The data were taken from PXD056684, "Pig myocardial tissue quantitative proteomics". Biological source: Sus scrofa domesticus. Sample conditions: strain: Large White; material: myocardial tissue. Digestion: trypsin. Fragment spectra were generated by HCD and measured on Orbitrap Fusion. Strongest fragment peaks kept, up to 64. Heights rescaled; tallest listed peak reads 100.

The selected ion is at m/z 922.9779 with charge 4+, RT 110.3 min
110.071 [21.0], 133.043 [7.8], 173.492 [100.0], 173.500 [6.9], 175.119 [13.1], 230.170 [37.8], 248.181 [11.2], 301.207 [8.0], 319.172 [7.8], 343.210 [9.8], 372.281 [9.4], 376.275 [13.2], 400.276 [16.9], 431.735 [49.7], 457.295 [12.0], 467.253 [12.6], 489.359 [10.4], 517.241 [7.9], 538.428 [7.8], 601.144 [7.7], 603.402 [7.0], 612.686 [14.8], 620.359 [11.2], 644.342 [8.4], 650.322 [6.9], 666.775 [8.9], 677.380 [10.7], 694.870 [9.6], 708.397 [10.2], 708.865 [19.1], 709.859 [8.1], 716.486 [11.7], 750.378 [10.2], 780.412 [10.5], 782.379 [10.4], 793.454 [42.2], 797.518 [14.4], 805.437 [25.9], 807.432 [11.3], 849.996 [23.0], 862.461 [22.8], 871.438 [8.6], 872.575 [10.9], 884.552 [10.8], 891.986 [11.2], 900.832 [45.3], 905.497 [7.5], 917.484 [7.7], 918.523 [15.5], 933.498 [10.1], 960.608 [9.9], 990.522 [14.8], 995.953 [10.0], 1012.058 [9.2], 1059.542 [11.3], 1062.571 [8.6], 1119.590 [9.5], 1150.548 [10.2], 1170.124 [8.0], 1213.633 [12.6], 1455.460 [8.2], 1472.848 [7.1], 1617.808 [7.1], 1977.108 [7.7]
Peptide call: [+229.1629]-GIGYGQGAGC[+57.0215]LSTDTGEHLGLQFQQSPK[+229.1629]PAR (99%)
Modified residues: a TMT 6/10/11-plex tag on the N-terminus, carbamidomethylation on C10 and a TMT 6/10/11-plex tag on K28
Precursor error: -0.2 ppm
Precursor neutral mass: 3687.882 Da
Residues the ladder does not order: G1-I2, D14-E17, G20-L21, Q22-Q25, P27-K28, P29-A30
Annotated peaks:
110.071 [21.0] (imm. H), 133.043 [7.8] (imm. C(cam)), 173.492 [100.0] (?), 173.500 [6.9] (?), 175.119 [13.1] (y1), 230.170 [37.8] (cleaved tag), 248.181 [11.2] (?), 301.207 [8.0] (?), 319.172 [7.8] (?), 343.210 [9.8] (y3), 372.281 [9.4] (a2), 376.275 [13.2] (?), 400.276 [16.9] (b2), 431.735 [49.7] (?), 457.295 [12.0] (b3), 467.253 [12.6] (?), 489.359 [10.4] (?), 517.241 [7.9] (?), 538.428 [7.8] (?), 601.144 [7.7] (?), 603.402 [7.0] (?), 612.686 [14.8] (y14^3), 620.359 [11.2] (b4), 644.342 [8.4] (?), 650.322 [6.9] (?), 666.775 [8.9] (?), 677.380 [10.7] (b5), 694.870 [9.6] (?), 708.397 [10.2] (y10^2), 708.865 [19.1] (?), 709.859 [8.1] (?), 716.486 [11.7] (?), 750.378 [10.2] (?), 780.412 [10.5] (y19^3), 782.379 [10.4] (?), 793.454 [42.2] (y12^2), 797.518 [14.4] (y5), 805.437 [25.9] (b6), 807.432 [11.3] (?), 849.996 [23.0] (y13^2), 862.461 [22.8] (b7), 871.438 [8.6] (?), 872.575 [10.9] (?), 884.552 [10.8] (y6), 891.986 [11.2] (?), 900.832 [45.3] (?), 905.497 [7.5] (a8), 917.484 [7.7] (?), 918.523 [15.5] (y14^2), 933.498 [10.1] (b8), 960.608 [9.9] (?), 990.522 [14.8] (b9), 995.953 [10.0] (b18^2), 1012.058 [9.2] (?), 1059.542 [11.3] (?), 1062.571 [8.6] (?), 1119.590 [9.5] (y18^2), 1150.548 [10.2] (b10), 1170.124 [8.0] (y19^2), 1213.633 [12.6] (y20^2), 1455.460 [8.2] (?), 1472.848 [7.1] (?), 1617.808 [7.1] (?), 1977.108 [7.7] (?)